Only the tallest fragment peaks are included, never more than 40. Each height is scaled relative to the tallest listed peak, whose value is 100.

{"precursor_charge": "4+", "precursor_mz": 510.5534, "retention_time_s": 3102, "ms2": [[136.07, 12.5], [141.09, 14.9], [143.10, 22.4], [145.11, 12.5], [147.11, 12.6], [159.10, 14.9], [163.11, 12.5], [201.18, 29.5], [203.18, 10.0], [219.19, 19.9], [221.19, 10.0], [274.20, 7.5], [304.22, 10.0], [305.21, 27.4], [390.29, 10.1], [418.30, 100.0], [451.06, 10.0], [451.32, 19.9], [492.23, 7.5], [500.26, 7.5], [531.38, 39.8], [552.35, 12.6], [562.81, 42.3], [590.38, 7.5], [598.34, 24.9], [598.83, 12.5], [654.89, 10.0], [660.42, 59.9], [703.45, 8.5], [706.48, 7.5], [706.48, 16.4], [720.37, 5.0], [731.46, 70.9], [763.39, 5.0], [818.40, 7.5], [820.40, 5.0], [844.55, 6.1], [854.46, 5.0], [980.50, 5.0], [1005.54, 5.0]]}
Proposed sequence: (+304.21)-ILEALASSEDVRK(+304.21)
Probability: 99%
Other candidates: none found
Formula: C75[13C]14H155N23[15N]2O28
Precursor mass error: -1.9 ppm
Explained intensity: 57%
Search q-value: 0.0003
From protein: Leucyl-cystinyl aminopeptidase (LNPEP, Q9UIQ6)
Measured neutral mass: 2038.184 Da
Order not fixed by the main ion series: S7-D10
What each peak is:
mz,ion
451.32,y1
304.22,y2^2+
706.48,y3
562.81,y7^2+
598.34,y8^2+
654.89,y9^2+
418.30,b1
531.38,b2
660.42,b3
731.46,b4
844.55,b5
590.38,y2-NH3
390.29,a1

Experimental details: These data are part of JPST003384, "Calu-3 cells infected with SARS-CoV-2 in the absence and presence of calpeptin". Sample origin: Homo sapiens. Sample details: strain: Calu-3; material: cells. Proteolytic enzyme: trypsin. Measurements were performed with TripleTOF 5600 as the instrument.